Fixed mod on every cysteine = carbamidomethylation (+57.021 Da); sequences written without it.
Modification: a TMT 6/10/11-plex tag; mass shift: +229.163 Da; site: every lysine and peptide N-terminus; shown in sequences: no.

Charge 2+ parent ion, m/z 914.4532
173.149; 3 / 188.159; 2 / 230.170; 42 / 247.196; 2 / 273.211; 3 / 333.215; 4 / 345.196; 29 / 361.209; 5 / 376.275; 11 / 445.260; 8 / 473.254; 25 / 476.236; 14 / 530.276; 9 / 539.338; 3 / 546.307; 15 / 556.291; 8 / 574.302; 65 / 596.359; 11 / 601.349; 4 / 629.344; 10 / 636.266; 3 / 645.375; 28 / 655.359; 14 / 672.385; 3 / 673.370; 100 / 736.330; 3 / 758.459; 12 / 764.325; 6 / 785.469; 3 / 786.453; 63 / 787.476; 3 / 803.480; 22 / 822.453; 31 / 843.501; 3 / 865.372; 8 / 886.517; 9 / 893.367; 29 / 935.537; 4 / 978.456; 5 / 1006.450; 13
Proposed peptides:
#1 MDCQEIPEGYK, probability 0.99
Elemental formula: C73[13C]8H128N16[15N]2O25S2
Calculated mass: 1826.8949 Da
Mass error: -1.6 ppm
Bonds covered: 9 of 10
Protein match: Filamin-B (Flnb, Q80X90)
Fragment matches: 230.170: cleaved tag | 333.215: a1 | 361.209: b1 | 376.275: y1 | 476.236: b2 | 539.338: y2 | 596.359: y3 | 636.266: b3 | 736.330: a4 | 764.325: b4 | 822.453: y5 | 865.372: a5 | 893.367: b5 | 935.537: y6 | 978.456: a6 | 1006.450: b6

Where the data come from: The sample was taken from Mus musculus. Conditions of this sample: material: primary lung fibroblasts; tmt channels: control, hypoosmotic, hyperosmotic, low temperature, high temperature (duplicates) mixed in one run. Proteolytic enzyme: trypsin. Instrument = Q Exactive; fragmentation = HCD.